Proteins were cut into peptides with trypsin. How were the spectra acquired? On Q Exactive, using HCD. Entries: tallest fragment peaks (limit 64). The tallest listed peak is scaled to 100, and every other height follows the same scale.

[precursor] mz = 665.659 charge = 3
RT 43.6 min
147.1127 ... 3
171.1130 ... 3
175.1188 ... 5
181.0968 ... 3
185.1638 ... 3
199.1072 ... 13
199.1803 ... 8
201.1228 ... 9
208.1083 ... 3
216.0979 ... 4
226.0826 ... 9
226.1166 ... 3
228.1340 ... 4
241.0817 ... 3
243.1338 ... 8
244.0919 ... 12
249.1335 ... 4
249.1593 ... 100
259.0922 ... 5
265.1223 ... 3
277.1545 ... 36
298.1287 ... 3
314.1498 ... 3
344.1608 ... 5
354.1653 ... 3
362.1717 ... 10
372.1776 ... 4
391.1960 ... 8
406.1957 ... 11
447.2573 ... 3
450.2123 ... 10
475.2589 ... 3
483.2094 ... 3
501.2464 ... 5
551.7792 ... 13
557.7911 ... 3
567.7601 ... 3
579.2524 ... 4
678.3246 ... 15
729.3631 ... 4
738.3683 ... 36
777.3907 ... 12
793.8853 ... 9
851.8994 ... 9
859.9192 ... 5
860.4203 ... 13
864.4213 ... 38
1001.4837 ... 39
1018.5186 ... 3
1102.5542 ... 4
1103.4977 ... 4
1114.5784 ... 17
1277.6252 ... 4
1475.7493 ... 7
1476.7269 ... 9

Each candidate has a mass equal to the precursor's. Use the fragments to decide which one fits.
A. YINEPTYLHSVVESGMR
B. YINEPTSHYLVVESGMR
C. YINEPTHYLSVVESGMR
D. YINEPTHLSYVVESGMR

Answer: A (YINEPTYLHSVVESGMR). Matched b and y ions: 16 for A, 11 for B, 12 for C and 11 for D.

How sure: near certain, 99%
What each peak is:
171.1130	int. PT-CO
175.1188	y1+
181.0968	int. PT-H2O
199.1072	int. PT
216.0979	int. NE-CO
226.0826	int. NE-H2O
228.1340	int. IN
244.0919	int. NE
249.1593	a2+
277.1545	b2+
344.1608	int. PTY-H2O
362.1717	int. PTY
391.1960	b3+
450.2123	y4+
501.2464	y9++
557.7911	y10++
579.2524	y5+
678.3246	y6+
729.3631	y13-H2O++
738.3683	y13++
777.3907	y7+
793.8853	y14-H2O++
859.9192	y15++
864.4213	y8+
1001.4837	y9+
1114.5784	y10+
1277.6252	y11+
1475.7493	y13+